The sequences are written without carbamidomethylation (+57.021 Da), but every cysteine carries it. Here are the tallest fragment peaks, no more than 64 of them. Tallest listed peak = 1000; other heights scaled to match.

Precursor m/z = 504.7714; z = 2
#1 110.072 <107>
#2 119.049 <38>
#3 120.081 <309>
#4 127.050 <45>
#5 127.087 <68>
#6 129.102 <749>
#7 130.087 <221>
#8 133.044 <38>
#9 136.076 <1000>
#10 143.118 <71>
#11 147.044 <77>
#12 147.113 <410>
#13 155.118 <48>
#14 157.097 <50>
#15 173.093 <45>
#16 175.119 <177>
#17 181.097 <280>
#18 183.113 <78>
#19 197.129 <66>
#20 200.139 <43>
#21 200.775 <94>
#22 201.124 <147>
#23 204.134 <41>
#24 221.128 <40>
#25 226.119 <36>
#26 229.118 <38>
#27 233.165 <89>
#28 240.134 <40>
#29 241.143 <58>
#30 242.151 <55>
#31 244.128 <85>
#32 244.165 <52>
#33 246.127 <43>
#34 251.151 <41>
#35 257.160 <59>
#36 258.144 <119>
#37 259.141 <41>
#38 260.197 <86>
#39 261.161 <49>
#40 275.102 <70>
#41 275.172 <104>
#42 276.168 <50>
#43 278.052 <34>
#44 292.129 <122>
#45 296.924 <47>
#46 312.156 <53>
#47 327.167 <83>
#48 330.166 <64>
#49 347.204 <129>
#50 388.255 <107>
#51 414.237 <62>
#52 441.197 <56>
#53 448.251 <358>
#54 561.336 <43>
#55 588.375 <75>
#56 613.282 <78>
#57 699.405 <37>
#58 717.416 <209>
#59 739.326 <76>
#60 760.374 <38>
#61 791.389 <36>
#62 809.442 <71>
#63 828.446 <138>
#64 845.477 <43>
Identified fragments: immonium Y (136.076) | y1-H2O (129.102) | y1 (147.113) | y1-NH3 (130.087) | y6 (717.416) | y7-NH3 (828.446) | b2 (292.129) | y2-NH3 (258.144) | y3 (388.255) | y2 (275.172) | y5 (588.375) | b2-NH3 (275.102) | internal ESI (330.166) | y7-H2O^2 (414.237) | y2-H2O (257.160) | internal ESI-H2O (312.156) | y7 (845.477) | y6-H2O (699.405)
Best match: YQESILQK
Conf.: 0.99
Mass error: -0.5 ppm | Bonds covered: 6 of 7 | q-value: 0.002 | Observed mass: 1007.528 Da

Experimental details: Sample source (organism): Tenebrio molitor. Conditions of this sample: material: ovary; time: 1 days post-eclosion. The peptides result from digestion with trypsin. Instrument: Q Exactive HF; fragmentation: HCD.